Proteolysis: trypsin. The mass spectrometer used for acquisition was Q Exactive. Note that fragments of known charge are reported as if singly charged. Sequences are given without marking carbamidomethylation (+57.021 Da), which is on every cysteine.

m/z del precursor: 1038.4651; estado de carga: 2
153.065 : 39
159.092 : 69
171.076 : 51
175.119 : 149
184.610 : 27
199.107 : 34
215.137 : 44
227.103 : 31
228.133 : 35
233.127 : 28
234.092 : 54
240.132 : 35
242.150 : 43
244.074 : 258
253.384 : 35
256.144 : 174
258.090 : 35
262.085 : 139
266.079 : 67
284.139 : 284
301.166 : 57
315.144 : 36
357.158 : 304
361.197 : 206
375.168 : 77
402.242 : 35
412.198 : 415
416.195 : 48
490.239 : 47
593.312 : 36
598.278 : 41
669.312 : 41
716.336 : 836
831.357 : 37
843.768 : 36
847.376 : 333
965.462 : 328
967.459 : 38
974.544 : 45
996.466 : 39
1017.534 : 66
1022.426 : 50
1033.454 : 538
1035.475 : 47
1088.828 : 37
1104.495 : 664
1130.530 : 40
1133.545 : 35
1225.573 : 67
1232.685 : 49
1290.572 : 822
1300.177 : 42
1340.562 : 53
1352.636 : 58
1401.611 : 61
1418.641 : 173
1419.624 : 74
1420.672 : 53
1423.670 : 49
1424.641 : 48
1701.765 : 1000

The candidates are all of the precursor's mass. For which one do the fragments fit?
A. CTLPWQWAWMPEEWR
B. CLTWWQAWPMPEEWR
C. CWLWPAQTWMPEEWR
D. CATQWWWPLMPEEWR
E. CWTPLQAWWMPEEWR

Result: A, CTLPWQWAWMPEEWR. Number of matched b and y ions: 12 for A, 8 for B, 6 for C, 5 for D and 8 for E.

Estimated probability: 0.99
Marked peaks: 175.12 [y1+] | 361.20 [y2+] | 490.24 [y3+] | 716.34 [y5+] | 847.38 [y6+] | 1033.45 [y7+] | 1104.50 [y8+] | 1290.57 [y9+] | 1418.64 [y10+] | 1701.77 [y12+] | 262.09 [b2+] | 375.17 [b3+] | 1401.61 [y10-NH3+] | 244.07 [b2-H2O+] | 357.16 [b3-H2O+] | 234.09 [a2+] | 199.11 [internal-PE-CO] | 215.14 [internal-TL] | 227.10 [internal-PE] | 256.14 [internal-PW-CO] | 284.14 [internal-PW] | 315.14 [internal-WQ] | 412.20 [internal-PWQ] | 598.28 [internal-PWQW] | 669.31 [internal-PWQWA] | 159.09 [Imm-W]